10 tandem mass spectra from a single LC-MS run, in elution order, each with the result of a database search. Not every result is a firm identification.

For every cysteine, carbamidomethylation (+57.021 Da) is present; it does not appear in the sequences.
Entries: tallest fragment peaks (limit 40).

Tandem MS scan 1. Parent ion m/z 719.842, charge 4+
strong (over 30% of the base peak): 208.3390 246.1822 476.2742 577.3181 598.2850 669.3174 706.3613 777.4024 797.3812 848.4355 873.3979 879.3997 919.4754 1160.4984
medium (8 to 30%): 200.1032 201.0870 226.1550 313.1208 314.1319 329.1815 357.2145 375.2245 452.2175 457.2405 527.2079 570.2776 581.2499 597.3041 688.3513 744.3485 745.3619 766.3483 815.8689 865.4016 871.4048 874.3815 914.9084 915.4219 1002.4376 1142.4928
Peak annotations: 246.1822 -> y2 +VK, 375.2245 -> y3 +E, 476.2742 -> y4 +T, 577.3181 -> y5 +T, 706.3613 -> y6 +E, 777.4024 -> y7 +A, 848.4355 -> y8 +A, 919.4754 -> y9 +A, 329.1815 -> b3 +KAE, 457.2405 -> b5 +GA, 744.3485 -> b8 +GTE, 873.3979 -> b9 +E, 1002.4376 -> b10 +E, 1160.4984 -> b12 +GT, 879.3997 -> b17^2+, 914.9084 -> b18^2+ +A, 357.2145 -> y3-H2O, 688.3513 -> y6-H2O, 597.3041 -> b7-H2O, 598.2850 -> b7-NH3, 1142.4928 -> b12-H2O, 200.1032 -> int. AQ, 201.0870 -> int. AE, 226.1550 -> int. PK, 669.3174 -> int. PKENEA
Proposed sequence: KAEGAGTEEEGTPKENEAQAAAETTEVK isolated at M+1 (0.95); KAEGAGTEEEGTPKENEAQ[+0.9840]AAAETTEVK (0.05)
Either deamidation, or the instrument picked a heavier isotope.
PTMs: none | Monoisotopic mass: 2874.3367 Da | Intensity explained: 74% | Order not fixed by the main ion series: K1-E3, G4-A5, G6-E8, G11-T12, P13-E17, V27-K28

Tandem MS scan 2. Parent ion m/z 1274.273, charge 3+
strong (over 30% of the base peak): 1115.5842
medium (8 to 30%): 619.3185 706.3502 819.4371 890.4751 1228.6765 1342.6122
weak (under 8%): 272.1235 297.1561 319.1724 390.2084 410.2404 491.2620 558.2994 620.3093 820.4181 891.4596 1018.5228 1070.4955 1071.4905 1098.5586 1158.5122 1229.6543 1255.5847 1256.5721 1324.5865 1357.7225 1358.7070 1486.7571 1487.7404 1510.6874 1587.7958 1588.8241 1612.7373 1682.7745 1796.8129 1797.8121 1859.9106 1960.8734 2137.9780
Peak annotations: 319.1724 -> y3 +SGR, 390.2084 -> y4 +A, 491.2620 -> y5 +T, 619.3185 -> y7 +GA, 706.3502 -> y8 +S, 819.4371 -> y9 +L, 890.4751 -> y10 +A, 1018.5228 -> y11 +Q, 1115.5842 -> y12 +P, 558.2994 -> y12^2+, 1228.6765 -> y13 +I, 1357.7225 -> y14 +E, 1486.7571 -> y15 +E, 1587.7958 -> y16 +T, 1859.9106 -> y19 +GSQ, 2137.9780 -> y21 +N[+0.9840]Y, 272.1235 -> b3 +SPS, 1070.4955 -> b11, 1255.5847 -> b13 +GQ, 1342.6122 -> b14 +S, 1510.6874 -> b16 +PA, 1682.7745 -> b18 +TA, 1797.8121 -> b19 +N[+0.9840], 1960.8734 -> b20 +Y, 1098.5586 -> y12-NH3, 1324.5865 -> b14-H2O, 1158.5122 -> b24-H2O^2+, 297.1561 -> int. PQA, 410.2404 -> int. IPQA, 1071.4905 -> b11 isotope
Proposed sequence: SPSPSAVGHSYGQSPATAN[+0.9840]YGSQTEEIPQALSGATASGR isolated at M+1 (0.70); SPSPSAVGHSYGQSPATANYGSQTEEIPQALSGATASGR isolated at M+2 (0.20)
Either deamidation, or the instrument picked a heavier isotope.

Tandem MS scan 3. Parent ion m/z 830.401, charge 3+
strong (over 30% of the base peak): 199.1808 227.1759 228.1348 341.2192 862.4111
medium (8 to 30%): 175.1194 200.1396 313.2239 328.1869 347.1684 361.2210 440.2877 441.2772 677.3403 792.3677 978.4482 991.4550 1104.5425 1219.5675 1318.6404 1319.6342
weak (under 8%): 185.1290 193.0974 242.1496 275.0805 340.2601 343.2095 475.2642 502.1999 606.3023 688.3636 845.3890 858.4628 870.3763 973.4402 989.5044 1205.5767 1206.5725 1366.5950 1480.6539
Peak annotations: 175.1194 -> y1 +R, 688.3636 -> y6, 858.4628 -> y8 +GL, 989.5044 -> y9 +M, 870.3763 -> b7, 1205.5767 -> y11-H2O, 1206.5725 -> y11-NH3, 1319.6342 -> y12-H2O
Proposed sequence: HQDVFDQPALNSFMGLGQAAWR isolated at M+1 (0.50); RIHTGEKPYECGHCGKAFSVR (0.15); HQDVFDQPALN[+0.9840]SFMGLGQAAWR (0.10)

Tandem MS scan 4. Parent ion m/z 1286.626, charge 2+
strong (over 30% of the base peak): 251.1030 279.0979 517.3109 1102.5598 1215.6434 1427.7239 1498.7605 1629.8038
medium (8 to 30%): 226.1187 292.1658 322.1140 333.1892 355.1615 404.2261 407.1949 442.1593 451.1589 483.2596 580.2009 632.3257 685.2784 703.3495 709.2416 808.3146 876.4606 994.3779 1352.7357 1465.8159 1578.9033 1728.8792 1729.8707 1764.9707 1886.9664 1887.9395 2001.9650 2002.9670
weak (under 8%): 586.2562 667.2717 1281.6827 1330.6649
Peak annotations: 333.1892 -> y3 +GTR, 404.2261 -> y4 +A, 517.3109 -> y5 +L, 876.4606 -> y8 +MLD, 1102.5598 -> y10 +PE, 1215.6434 -> y11 +L, 1330.6649 -> y12 +D, 1427.7239 -> y13 +P, 1498.7605 -> y14 +A, 1629.8038 -> y15 +M, 1728.8792 -> y16 +V, 2001.9650 -> y19 +N[+0.9840]GT, 279.0979 -> b2 +DY, 442.1593 -> b3 +Y, 685.2784 -> b5 +KN[+0.9840], 667.2717 -> b5-H2O, 251.1030 -> a2, 292.1658 -> int. YK, 407.1949 -> int. YKN[+0.9840], 586.2562 -> int. PEMLD, 1729.8707 -> y16 isotope, 2002.9670 -> y19 isotope
Proposed sequence: DYYKN[+0.9840]GTVMAPDLPEMLDLAGTR isolated at M+1 (0.90)
PTMs: deamidation on N5 | Monoisotopic mass: 2570.2033 Da | Intensity explained: 70% | Order not fixed by the main ion series: D1-Y2, G6-T7, P14-E15, M16-D18, G21-R23

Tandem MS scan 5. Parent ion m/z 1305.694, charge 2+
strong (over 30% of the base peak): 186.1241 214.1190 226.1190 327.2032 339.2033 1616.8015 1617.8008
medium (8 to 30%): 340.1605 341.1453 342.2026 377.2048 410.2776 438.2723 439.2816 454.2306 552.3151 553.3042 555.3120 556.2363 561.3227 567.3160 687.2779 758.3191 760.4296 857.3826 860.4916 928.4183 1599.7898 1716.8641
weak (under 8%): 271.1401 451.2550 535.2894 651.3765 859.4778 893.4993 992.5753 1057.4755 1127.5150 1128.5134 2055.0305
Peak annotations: 377.2048 -> y3 +TEK, 561.3227 -> y5 +AL, 760.4296 -> y7 +AQ, 859.4778 -> y8 +V, 1616.8015 -> y17, 214.1190 -> b2 +NV, 327.2032 -> b3 +L, 555.3120 -> b5 +LD, 893.4993 -> b8 +PQL, 992.5753 -> b9 +V, 1599.7898 -> y17-NH3, 186.1241 -> a2, 271.1401 -> int. AQA, 339.2033 -> int. PQL, 340.1605 -> int. PGGGA, 341.1453 -> int. DPQ, 342.2026 -> int. LLD, 438.2723 -> int. PQLV, 454.2306 -> int. LDPQ, 1617.8008 -> y17 isotope
Proposed sequence: NVLLDPQLVPGGGASEMAVAQALTEK isolated at M+2 (0.90)
PTMs: none | Monoisotopic mass: 2607.3578 Da | Intensity explained: 67% | Order not fixed by the main ion series: N1-V2, L4-D5, P6-L8, P10-A18, A20-Q21, A22-L23, T24-K26

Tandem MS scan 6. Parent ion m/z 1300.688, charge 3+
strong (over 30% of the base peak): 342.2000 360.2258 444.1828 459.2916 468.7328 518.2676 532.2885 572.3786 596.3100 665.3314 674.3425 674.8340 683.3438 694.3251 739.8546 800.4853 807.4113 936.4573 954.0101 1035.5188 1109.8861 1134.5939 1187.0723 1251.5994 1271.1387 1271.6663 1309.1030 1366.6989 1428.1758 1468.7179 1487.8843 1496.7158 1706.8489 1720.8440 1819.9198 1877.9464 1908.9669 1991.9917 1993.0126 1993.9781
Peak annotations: 360.2258 -> y3 +VNK, 459.2916 -> y4 +V, 572.3786 -> y5 +L, 800.4853 -> y7 +VE, 954.0101 -> y16^2+, 444.1828 -> b4, 694.3251 -> b6 +HI, 807.4113 -> b7 +I, 936.4573 -> b8 +E, 468.7328 -> b8^2+, 1035.5188 -> b9 +V, 518.2676 -> b9^2+, 1134.5939 -> b10 +V, 596.3100 -> b11^2+ +G, 683.3438 -> b13^2+ +SS, 1496.7158 -> b14 +M, 1706.8489 -> b16 +PL, 1819.9198 -> b17 +I, 1991.9917 -> b19 +GD, 674.3425 -> b13-H2O^2+, 674.8340 -> b13-NH3^2+, 739.8546 -> b14-H2O^2+, 1428.1758 -> b26-NH3^2+, 1468.7179 -> a14, 342.2000 -> int. IEV
Proposed sequence: DGRDHIIEVVGSSMPLIGDHQDEDKQLIVELVVNK isolated at M+2 (0.75); DGRDHIIEVVGSSMPLIGDHQ[+0.9840]DEDKQLIVELVVNK isolated at M+1 (0.10)
Either deamidation, or the instrument picked a heavier isotope.

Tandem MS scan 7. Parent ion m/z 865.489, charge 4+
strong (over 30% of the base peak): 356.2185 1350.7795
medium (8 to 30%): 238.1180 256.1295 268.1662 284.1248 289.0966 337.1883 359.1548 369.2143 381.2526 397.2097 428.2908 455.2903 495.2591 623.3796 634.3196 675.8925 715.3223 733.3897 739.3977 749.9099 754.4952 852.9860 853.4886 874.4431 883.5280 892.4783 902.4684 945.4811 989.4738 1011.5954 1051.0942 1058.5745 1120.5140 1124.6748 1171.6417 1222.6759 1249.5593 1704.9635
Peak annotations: 428.2908 -> y4, 754.4952 -> y7 +GLR, 883.5280 -> y8 +E, 1011.5954 -> y10 +GA, 1124.6748 -> y11 +L, 1350.7795 -> y13 +PE, 675.8925 -> y13^2+, 1704.9635 -> y17, 852.9860 -> y17^2+, 1051.0942 -> y21^2+, 356.2185 -> b3 +LLE, 455.2903 -> b4 +V, 623.3796 -> b6 +PA, 238.1180 -> int. GPT-H2O, 256.1295 -> int. GPT, 268.1662 -> int. VPA, 284.1248 -> int. PEG, 359.1548 -> int. TEQ, 369.2143 -> int. LGPT, 381.2526 -> int. PAVL, 397.2097 -> int. EVPA, 853.4886 -> y17^2+ isotope
Proposed sequence: LLEVPAVLTEQYPEGLGPTVPELGAEGLRPLAK isolated at M+2 (0.85)
PTMs: none | Monoisotopic mass: 3455.8916 Da | Intensity explained: 70% | Order not fixed by the main ion series: L1-E3, P5-A6, V7-Y12, P13-L16, G17-V20, P21-E22, G24-A25, G27-R29, P30-K33

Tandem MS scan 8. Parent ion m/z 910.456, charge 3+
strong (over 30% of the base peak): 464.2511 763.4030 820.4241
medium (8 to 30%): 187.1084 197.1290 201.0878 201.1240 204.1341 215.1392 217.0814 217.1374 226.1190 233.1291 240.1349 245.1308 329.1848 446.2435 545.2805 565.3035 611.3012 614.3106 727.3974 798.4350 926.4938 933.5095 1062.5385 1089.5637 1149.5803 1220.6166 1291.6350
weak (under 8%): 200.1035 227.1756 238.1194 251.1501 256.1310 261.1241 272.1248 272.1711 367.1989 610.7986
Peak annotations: 204.1341 -> y2 +GK, 367.1989 -> y3 +Y, 464.2511 -> y4 +P, 565.3035 -> y5 +T, 763.4030 -> y7 +PT, 820.4241 -> y8 +G, 933.5095 -> y9 +L, 1062.5385 -> y10 +E, 1149.5803 -> y11 +S, 1220.6166 -> y12 +A, 1291.6350 -> y13 +A, 201.1240 -> b2 +VT, 614.3106 -> b6, 727.3974 -> b7 +L, 798.4350 -> b8 +A, 926.4938 -> b9 +Q, 1089.5637 -> b10 +Y, 187.1084 -> y2-NH3, 446.2435 -> y4-H2O, 200.1035 -> int. AQ, 201.0878 -> int. AE, 217.0814 -> int. SE, 227.1756 -> int. LL, 233.1291 -> int. PY-CO, 238.1194 -> int. GPT-H2O, 256.1310 -> int. GPT, 261.1241 -> int. PY, 272.1248 -> int. AEA
Proposed sequence: VTNGELLAQYM[+15.9949]AEAASELGPTTPYGK isolated at M+2 (0.99)
PTMs: oxidation on M11 | Monoisotopic mass: 2726.3109 Da | Intensity explained: 81% | Order not fixed by the main ion series: V1-T2, N3-L6, M11-E13, P20-T21, G25-K26

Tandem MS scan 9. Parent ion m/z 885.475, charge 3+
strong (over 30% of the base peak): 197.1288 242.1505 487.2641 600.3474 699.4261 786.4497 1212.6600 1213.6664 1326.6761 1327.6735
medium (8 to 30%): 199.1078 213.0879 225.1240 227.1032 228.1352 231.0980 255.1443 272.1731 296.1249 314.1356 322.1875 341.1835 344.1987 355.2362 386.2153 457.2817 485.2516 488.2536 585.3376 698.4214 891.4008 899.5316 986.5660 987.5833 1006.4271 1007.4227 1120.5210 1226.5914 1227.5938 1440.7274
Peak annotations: 272.1731 -> y2 +PR, 386.2153 -> y3 +N, 487.2641 -> y4 +T, 600.3474 -> y5 +L, 786.4497 -> y7 +SV, 899.5316 -> y8 +L, 986.5660 -> y9 +S, 1212.6600 -> y11 +PE, 242.1505 -> b2 +LQ, 355.2362 -> b3 +L, 698.4214 -> b6 +PVF, 255.1443 -> y2-NH3, 225.1240 -> b2-NH3, 197.1288 -> int. PV, 199.1078 -> int. PE-CO, 213.0879 -> int. N[+0.9840]P, 227.1032 -> int. PE, 296.1249 -> int. PES-H2O, 314.1356 -> int. PES, 344.1987 -> int. PVF, 457.2817 -> int. LPVF, 585.3376 -> int. PVFLQ, 699.4261 -> b6 isotope, 1213.6664 -> y11 isotope
Proposed sequence: LQLPVFLQQMQN[+0.9840]PESLSVLTNPR isolated at M+1 (0.65); LQLPVFLQQMQNPESLSVLTNPR isolated at M+2 (0.10)
Either deamidation, or the instrument picked a heavier isotope.

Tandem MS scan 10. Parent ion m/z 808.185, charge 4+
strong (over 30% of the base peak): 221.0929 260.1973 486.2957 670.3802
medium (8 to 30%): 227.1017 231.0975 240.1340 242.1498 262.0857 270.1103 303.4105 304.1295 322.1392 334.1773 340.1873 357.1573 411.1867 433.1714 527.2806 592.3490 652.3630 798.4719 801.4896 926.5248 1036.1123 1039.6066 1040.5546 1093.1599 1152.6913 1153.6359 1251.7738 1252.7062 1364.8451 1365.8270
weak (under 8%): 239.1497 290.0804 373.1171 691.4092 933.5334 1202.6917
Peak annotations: 260.1973 -> y2 +LK, 486.2957 -> y4 +PE, 670.3802 -> y6 +PS, 798.4719 -> y7 +K, 926.5248 -> y8 +Q, 1039.6066 -> y9 +L, 1152.6913 -> y10 +I, 1251.7738 -> y11 +V, 1364.8451 -> y12 +L, 1036.1123 -> y18^2+, 1202.6917 -> y21^2+ +GYL, 221.0929 -> b2 +YG, 322.1392 -> b3 +T, 652.3630 -> y6-H2O, 304.1295 -> b3-H2O, 433.1714 -> b4-H2O, 227.1017 -> int. PE, 231.0975 -> int. TE, 242.1498 -> int. LQ, 262.0857 -> int. CT, 290.0804 -> int. EC, 334.1773 -> int. LGY, 340.1873 -> int. PEL, 411.1867 -> int. PSPE
Proposed sequence: YGTECTLGYLDLLEHVLVILQKPSPELK isolated at M+1 (0.90)
PTMs: only the fixed ones | Monoisotopic mass: 3227.7152 Da | Intensity explained: 75% | Order not fixed by the main ion series: Y1-G2, E4-L7, G8-L10, D11-V16, P23-S24, P25-E26, L27-K28

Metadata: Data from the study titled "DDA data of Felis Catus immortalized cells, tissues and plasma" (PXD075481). The sample originates from Felis catus. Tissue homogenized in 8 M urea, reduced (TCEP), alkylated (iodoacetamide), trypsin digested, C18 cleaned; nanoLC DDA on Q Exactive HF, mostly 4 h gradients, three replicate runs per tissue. Sample conditions: material: brain tissue; health: healthy. Protein digestion was performed with trypsin. Recorded with HCD fragmentation (instrument: Q Exactive HF).